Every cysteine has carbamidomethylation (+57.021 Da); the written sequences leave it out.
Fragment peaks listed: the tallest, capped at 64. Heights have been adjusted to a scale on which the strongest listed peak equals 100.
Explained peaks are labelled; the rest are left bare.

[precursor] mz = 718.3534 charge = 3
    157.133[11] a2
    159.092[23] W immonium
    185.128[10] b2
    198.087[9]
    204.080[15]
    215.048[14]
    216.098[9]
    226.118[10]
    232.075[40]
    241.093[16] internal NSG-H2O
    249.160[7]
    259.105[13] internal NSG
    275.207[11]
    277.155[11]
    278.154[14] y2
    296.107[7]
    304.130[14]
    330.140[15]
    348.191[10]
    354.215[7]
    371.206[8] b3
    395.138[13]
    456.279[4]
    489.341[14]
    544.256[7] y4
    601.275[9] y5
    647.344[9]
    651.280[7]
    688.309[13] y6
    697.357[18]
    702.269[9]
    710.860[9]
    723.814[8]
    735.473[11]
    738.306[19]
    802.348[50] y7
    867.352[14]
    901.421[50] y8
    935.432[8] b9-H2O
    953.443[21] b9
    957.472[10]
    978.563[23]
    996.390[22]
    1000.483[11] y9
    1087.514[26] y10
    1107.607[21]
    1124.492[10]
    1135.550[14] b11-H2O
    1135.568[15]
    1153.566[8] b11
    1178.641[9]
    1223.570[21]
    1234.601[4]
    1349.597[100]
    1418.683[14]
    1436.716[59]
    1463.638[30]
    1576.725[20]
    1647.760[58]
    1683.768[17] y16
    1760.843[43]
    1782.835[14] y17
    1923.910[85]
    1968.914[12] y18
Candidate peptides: {"LAWVGHDSSISVVNSGHEMK": 0.99}
Modified residues: none; Molecular formula: C93H145N27O30S; Calculated mass: 2152.0371 Da; Mass error: +0.6 ppm; Explained intensity: 29%; Bond coverage: 12 of 19; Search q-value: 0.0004; From protein: Actin-related protein 2/3 complex subunit (NEMVEDRAFT_v1g236117, A7SZA7); Protein positions: 222-241; Protein's organism: Nematostella vectensis

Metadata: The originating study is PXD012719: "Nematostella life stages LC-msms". The sample comes from Nematostella vectensis. enzyme=trypsin. Run on Q Exactive. Peaks come from MaxQuant's processed lists, in which most multiply charged fragments are given as 1+.